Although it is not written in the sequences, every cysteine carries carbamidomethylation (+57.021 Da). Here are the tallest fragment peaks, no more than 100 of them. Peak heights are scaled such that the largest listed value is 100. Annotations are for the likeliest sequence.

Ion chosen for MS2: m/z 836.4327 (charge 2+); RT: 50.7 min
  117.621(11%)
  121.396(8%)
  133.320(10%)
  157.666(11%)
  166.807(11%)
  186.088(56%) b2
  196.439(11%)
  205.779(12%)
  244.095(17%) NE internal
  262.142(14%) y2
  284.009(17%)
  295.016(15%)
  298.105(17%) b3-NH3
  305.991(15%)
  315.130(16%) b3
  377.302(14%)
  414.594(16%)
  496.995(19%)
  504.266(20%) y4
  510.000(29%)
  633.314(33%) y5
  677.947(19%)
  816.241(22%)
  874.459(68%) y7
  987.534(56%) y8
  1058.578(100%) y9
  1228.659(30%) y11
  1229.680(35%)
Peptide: ANEEGLALLQEEIDK (near certain)
Modifications: none
Monoisotopic mass: 1670.8363 Da
Matched intensity: 61%
Backbone bonds with an ion: 9 of 14
Protein match: Centromere protein Q (CENPQ, Q7L2Z9)
Position in protein: 150-164
Observed mass: 1670.851 Da

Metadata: Organism: Homo sapiens. The protease used was trypsin. Fragmentation was carried out by HCD.